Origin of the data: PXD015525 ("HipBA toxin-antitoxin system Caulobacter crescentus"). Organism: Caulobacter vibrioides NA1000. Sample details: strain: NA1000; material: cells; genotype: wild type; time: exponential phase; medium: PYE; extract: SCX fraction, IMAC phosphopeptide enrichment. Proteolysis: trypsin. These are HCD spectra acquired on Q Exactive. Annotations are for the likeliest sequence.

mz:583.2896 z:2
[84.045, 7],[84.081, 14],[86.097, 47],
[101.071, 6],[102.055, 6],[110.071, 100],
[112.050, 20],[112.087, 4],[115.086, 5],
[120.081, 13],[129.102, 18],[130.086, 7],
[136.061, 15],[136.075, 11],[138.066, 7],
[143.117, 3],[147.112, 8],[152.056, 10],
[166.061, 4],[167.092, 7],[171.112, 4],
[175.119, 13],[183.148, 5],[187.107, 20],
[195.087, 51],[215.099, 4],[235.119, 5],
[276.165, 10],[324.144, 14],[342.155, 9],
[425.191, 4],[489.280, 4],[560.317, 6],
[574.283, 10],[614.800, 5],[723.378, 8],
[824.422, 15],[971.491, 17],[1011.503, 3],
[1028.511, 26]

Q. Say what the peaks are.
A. y5 at 489.280, y6 +A at 560.317, y7 +Y at 723.378, y8 +T at 824.422, y9 +F at 971.491, y10 +G at 1028.511, b2 +HG at 195.087, b3 +F at 342.155, b3-H2O at 324.144, b4-H2O at 425.191, a2 at 167.092, p-H2O++ at 574.283, internal IG-CO at 143.117, internal IG at 171.112, imm. L/I at 86.097, imm. H at 110.071, imm. R-NH3 at 112.087, imm. F at 120.081, imm. Y at 136.075

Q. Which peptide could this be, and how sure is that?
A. HGFTYASIGRG, probability 99%

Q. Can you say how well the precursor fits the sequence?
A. Referenced to the computed m/z of 583.2911, the error is -2.5 ppm.

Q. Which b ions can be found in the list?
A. b2 and b3.